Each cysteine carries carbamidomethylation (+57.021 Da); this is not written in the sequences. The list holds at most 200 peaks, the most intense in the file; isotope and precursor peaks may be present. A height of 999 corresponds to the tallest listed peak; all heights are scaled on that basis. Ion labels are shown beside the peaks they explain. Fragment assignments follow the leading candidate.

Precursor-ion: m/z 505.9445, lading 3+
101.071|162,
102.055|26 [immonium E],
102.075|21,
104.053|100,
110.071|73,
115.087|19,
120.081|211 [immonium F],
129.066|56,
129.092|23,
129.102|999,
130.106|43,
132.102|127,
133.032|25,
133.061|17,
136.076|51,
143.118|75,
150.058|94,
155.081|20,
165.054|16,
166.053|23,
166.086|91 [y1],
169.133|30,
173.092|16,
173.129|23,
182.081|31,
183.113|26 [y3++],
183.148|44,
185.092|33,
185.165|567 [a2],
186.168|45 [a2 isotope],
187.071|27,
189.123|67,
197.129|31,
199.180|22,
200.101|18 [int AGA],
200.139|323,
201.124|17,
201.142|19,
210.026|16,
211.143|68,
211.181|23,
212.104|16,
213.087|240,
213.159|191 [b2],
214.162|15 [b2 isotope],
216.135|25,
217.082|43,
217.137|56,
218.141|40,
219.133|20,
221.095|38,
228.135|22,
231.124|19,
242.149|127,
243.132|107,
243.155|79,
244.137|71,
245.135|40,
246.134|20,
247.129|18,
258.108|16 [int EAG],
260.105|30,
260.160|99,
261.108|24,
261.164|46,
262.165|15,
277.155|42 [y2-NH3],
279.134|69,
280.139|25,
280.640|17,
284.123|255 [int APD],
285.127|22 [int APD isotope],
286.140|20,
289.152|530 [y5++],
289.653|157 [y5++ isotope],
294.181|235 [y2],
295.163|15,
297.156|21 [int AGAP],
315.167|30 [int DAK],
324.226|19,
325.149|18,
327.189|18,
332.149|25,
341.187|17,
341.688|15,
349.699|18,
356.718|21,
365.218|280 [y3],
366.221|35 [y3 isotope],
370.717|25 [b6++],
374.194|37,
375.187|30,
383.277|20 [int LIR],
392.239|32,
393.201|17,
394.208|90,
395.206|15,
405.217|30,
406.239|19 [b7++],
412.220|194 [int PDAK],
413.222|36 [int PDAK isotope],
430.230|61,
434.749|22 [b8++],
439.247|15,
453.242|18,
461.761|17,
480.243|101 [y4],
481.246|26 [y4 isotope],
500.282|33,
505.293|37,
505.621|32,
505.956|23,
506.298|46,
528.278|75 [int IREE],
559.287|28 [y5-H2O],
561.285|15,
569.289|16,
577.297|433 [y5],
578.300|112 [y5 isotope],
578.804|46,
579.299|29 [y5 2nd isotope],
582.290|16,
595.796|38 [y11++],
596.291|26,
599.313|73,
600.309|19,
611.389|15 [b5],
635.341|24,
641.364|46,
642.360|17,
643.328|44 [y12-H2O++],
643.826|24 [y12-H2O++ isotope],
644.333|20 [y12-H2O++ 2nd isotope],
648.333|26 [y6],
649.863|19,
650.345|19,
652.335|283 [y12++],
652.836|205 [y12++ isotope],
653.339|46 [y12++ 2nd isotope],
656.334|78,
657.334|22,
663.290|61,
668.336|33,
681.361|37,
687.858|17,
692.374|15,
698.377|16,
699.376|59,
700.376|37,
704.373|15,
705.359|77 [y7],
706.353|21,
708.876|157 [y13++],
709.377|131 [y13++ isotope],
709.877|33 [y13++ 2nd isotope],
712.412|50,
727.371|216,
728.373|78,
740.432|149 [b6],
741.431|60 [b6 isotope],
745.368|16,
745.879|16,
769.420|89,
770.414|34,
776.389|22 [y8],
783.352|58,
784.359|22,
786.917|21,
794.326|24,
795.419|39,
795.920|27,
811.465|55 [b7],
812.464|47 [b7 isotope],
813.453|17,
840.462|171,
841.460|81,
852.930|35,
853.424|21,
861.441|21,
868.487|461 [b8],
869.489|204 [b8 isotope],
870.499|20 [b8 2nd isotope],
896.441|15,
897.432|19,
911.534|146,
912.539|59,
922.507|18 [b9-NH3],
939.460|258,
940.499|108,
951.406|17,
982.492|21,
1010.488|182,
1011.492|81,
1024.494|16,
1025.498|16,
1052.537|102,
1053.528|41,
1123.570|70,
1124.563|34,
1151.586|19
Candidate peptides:
1. VLIREEAGAPDAKF, probability 99%
Modifications: none
Elemental formula: C68H110N18O21
Calculated mass: 1514.8093 Da
Bonds covered: 12 of 13
Precursor neutral mass: 1514.812 Da
Residues whose order the peaks leave open: R4-E5

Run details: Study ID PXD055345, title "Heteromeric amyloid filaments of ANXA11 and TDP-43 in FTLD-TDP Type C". Sample from Homo sapiens. Recorded for this sample: material: prefrontal cortex, sarkosyl-insoluble filament extract; clinical group: FTLD-TDP type C; extract: sarkosyl-insoluble, chymotrypsin digest; fraction: 2. Proteins were proteolysed with chymotrypsin. Precursors were fragmented using HCD; instrument: Q Exactive Plus.